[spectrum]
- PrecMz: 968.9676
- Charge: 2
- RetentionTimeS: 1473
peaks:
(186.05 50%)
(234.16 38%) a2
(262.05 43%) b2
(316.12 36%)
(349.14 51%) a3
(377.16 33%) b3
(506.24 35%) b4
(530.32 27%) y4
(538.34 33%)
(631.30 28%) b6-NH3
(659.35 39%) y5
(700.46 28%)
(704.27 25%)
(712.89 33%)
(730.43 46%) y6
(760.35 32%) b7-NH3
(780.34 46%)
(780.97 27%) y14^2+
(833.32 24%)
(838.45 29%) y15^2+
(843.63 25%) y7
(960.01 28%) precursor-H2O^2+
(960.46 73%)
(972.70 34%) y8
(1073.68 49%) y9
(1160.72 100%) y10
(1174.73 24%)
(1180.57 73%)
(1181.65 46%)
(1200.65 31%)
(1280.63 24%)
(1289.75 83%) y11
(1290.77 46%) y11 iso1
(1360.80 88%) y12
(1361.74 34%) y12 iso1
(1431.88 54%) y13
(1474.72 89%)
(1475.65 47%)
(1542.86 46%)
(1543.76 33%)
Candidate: NFDEAAESTEIAELNKR - 99%
Formula: C81H129N23O32
Monoisotopic mass: 1935.9174 Da
Error: +1.7 ppm
Explained intensity: 56%
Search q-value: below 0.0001
Organism: Nitrosopumilus maritimus
Precursor neutral mass: 1935.921 Da
Order not shown by the fragments: N1-F2, L14-R17

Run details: The biological material was derived from Nitrosopumilus maritimus SCM1. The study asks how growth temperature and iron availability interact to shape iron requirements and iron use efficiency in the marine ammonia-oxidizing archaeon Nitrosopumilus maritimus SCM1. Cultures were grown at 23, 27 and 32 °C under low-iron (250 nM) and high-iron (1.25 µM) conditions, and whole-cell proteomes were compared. Sample conditions: strain: SCM1; material: whole cells; medium: trace metal clean medium with 1 mM ammonia. Proteolysis: trypsin. Instrument of acquisition: Orbitrap Fusion. Fragments were measured at unit resolution, so match them within 0.5 m/z.